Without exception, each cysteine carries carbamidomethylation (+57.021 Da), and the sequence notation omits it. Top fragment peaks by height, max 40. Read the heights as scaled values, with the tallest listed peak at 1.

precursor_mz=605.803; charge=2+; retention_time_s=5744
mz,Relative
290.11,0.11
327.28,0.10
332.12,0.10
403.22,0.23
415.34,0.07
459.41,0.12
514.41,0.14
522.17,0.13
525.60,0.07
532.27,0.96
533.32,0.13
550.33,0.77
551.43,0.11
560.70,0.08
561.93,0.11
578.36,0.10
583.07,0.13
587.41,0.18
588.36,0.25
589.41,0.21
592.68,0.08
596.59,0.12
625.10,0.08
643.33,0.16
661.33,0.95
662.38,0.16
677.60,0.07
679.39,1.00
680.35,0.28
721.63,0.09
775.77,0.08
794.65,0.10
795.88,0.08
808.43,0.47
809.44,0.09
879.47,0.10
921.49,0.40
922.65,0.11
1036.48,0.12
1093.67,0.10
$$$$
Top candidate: ALFAFEEIDGV
Conf.: 99%
Could also be: none close
PTMs: none
Theoretical neutral mass: 1209.5918 Da
Matched intensity: 73%
Bond coverage: 7 of 10
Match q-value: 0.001
Termini: one end was not made by the enzyme
Order not shown by the fragments: A1-F3, E7-I8
Identified fragments:
  290.11 y3
  532.27 y5
  661.33 y6
  808.43 y7
  879.47 y8
  332.12 b3
  550.33 b5
  679.39 b6
  921.49 b8
  1036.48 b9
  1093.67 b10
  643.33 y6-H2O
  403.22 y4 or b4
  533.32 y5 isotope
  551.43 b5 isotope
  662.38 y6 isotope
  680.35 b6 isotope
  809.44 y7 isotope
  922.65 b8 isotope

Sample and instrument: The sample was taken from Homo sapiens. The proteins had been digested by trypsin. Setup: LTQ Orbitrap Elite, CID. Fragment m/z values are accurate only to about 0.5.